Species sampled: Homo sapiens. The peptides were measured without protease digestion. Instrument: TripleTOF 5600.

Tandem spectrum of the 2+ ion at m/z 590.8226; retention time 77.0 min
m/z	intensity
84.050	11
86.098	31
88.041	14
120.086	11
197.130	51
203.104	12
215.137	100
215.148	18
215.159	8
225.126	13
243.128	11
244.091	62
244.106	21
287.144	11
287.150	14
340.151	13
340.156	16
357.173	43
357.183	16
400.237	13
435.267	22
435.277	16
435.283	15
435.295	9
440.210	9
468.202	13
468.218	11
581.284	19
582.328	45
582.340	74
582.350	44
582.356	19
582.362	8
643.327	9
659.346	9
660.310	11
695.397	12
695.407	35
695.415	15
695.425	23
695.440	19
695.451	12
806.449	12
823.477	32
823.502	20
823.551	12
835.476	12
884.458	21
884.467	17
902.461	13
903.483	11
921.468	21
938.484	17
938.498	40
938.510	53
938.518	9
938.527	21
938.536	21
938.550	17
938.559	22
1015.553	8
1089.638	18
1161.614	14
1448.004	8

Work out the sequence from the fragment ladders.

The precursor's neutral mass is 1179.631 Da, given m/z 590.8226 and charge 2+.

y series, read from the C-terminus, starting from water plus a proton (19.018):
y ion 435.267: +416.249 = residues not identified by this step
y ion 582.340: +147.073 = F
y ion 695.425: +113.085 = L/I
y ion 823.477: +128.052 = Q
y ion 938.510: +115.033 = D
What is left from the last y ion to MH+: 242.13 = maybe E + L/I, or K + N; order not shown

From the N-terminus, the b series, with one proton (1.007) as its origin:
b2 243.128: +242.121 = maybe E + L/I, or K + N, or N + Q; order not shown
b ion 902.461: +659.333 = residues not identified by this step
b ion 1015.553: +113.092 = L/I
What is left from the last b ion to MH+ less water: 147.07 = F

Across the two ladders, b 902.461 to the complement of y 435.267: 156.08 = R

Combined: [242.121 Da]DQLFRLF. These steps give only the mass of each gap. I and L are not distinguished.

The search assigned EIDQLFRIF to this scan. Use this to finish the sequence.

EI accounts for the 242.121 gap (calc. 242.127).
The whole peptide comes to 1179.629 Da, against 1179.631 measured.

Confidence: 99%
Interpreted peaks:
y3: 435.267
y4: 582.340
y5: 695.425
y6: 823.477
y7: 938.510
b2: 243.128
b7: 902.461
b8: 1015.553
y6-NH3: 806.449
y7-NH3: 921.468
b2-H2O: 225.126
b3-H2O: 340.151
b4-H2O: 468.202
b5-H2O: 581.284
b7-H2O: 884.458
a2: 215.137
int IDQ: 357.173
immonium L/I: 86.098
immonium D: 88.041